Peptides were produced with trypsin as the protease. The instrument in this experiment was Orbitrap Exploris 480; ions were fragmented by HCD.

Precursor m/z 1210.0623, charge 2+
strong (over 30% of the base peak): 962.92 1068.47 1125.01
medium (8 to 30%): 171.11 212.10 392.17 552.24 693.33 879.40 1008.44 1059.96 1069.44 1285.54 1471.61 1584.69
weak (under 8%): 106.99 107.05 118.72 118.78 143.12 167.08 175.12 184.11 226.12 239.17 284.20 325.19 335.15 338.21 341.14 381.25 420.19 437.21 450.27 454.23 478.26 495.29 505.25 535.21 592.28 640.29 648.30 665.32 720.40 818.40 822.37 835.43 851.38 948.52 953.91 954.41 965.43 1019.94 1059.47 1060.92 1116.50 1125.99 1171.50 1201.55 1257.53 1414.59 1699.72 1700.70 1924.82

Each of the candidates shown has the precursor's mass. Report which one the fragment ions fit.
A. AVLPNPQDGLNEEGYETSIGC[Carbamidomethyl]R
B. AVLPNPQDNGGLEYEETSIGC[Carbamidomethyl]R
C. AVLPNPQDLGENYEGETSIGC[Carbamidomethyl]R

C, that is, AVLPNPQDLGENYEGETSIGC[Carbamidomethyl]R. For the b and y ions, the match counts are 22 for A, 20 for B and 27 for C.

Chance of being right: 99%
Annotation: [(1068.47, "y19(2+)"), (962.92, "y17(2+)"), (1125.01, "y20(2+)"), (212.10, "internal PN"), (1471.61, "y13"), (392.17, "y3"), (879.40, "y8"), (171.11, "b2"), (1059.96, "y19-NH3(2+)"), (1285.54, "y11"), (1584.69, "y14"), (552.24, "internal PNPQD"), (693.33, "y6"), (1008.44, "y9"), (1924.82, "y17"), (143.12, "a2"), (665.32, "internal PNPQDL"), (1171.50, "y10"), (954.41, "y17-NH3(2+)"), (1699.72, "y15"), (284.20, "b3"), (592.28, "y5"), (341.14, "internal PQD"), (948.52, "b9"), (1414.59, "y12"), (1201.55, "prec-NH3(2+)"), (184.11, "internal PN-CO"), (953.91, "y17-H2O(2+)"), (437.21, "internal PNPQ"), (175.12, "y1"), (505.25, "y4"), (1019.94, "y18(2+)"), (495.29, "b5"), (226.12, "internal PQ"), (835.43, "b8"), (325.19, "internal LPN"), (1116.50, "y20-NH3(2+)"), (454.23, "internal PQDL"), (822.37, "y7"), (720.40, "b7"), (640.29, "internal PQDLGE"), (335.15, "y2"), (381.25, "b4"), (478.26, "b5-NH3"), (818.40, "b8-NH3")]